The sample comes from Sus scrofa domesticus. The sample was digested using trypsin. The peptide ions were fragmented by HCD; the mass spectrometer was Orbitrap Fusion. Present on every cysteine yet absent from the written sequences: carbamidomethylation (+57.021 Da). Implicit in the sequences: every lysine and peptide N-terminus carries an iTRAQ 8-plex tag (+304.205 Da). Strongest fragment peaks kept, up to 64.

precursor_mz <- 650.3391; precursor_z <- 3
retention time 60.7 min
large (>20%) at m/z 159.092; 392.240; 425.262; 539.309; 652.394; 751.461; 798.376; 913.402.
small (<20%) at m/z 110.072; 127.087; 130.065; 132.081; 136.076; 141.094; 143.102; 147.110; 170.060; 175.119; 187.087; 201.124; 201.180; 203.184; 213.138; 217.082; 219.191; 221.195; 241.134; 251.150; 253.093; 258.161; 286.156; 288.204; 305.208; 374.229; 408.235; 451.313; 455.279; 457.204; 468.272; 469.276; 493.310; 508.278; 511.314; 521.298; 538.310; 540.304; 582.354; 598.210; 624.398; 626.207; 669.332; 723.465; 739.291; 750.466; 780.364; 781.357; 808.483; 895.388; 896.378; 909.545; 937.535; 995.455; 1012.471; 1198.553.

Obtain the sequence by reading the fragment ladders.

For precursor m/z 650.3391 and charge 3+: neutral mass 1947.995 Da.

With water plus a proton (19.018) as the starting point, the y ladder from the C-terminus reads:
y1 175.119: +156.101 = R
y2 288.204: +113.085 = L/I
y3 425.262: +137.058 = H
y5 669.332: +244.070 = a mass that would fit D + E, or M(+15.99) + P
y6 798.376: +129.044 = E
y7 913.402: +115.026 = a mass that would fit D
y8 1012.471: +99.069 = V
y9 1198.553: +186.082 = W
Going from the last y ion to the whole peptide (MH+): 750.45 = a stretch of undetermined residues

b series (read from the N-terminus; start 1.007, a proton):
b1 392.240: +391.233 = S with the terminal +304.21
b2 539.309: +147.069 = F
b3 652.394: +113.085 = L/I
b4 751.461: +99.067 = V
b5 937.535: +186.074 = W

The steps fix SFLVWV[115.026 Da]E[244.070 Da]HLR, where a mass stands for residues that they leave open. L is written for L/I.

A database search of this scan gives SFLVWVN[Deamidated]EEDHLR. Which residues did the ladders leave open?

Gap 115.026 -> N[Deamidated] (115.027)
Gap 244.070 -> ED (244.070)
The whole peptide comes to 1948.000 Da, against 1947.995 measured.

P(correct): 0.99
Explained peaks: [(110.072, "imm. H"), (159.092, "imm. W"), (175.119, "y1"), (213.138, "y3^2+"), (251.150, "internal HL"), (253.093, "internal DH"), (258.161, "internal VW-CO"), (286.156, "internal VW"), (288.204, "y2"), (392.240, "b1"), (408.235, "y3-NH3"), (425.262, "y3"), (457.204, "y7^2+"), (511.314, "a2"), (521.298, "b2-H2O"), (539.309, "b2"), (624.398, "a3"), (652.394, "b3"), (669.332, "y5"), (751.461, "b4"), (780.364, "y6-H2O"), (781.357, "y6-NH3"), (798.376, "y6"), (895.388, "y7-H2O"), (896.378, "y7-NH3"), (909.545, "a5"), (913.402, "y7"), (937.535, "b5"), (995.455, "y8-NH3"), (1012.471, "y8"), (1198.553, "y9")]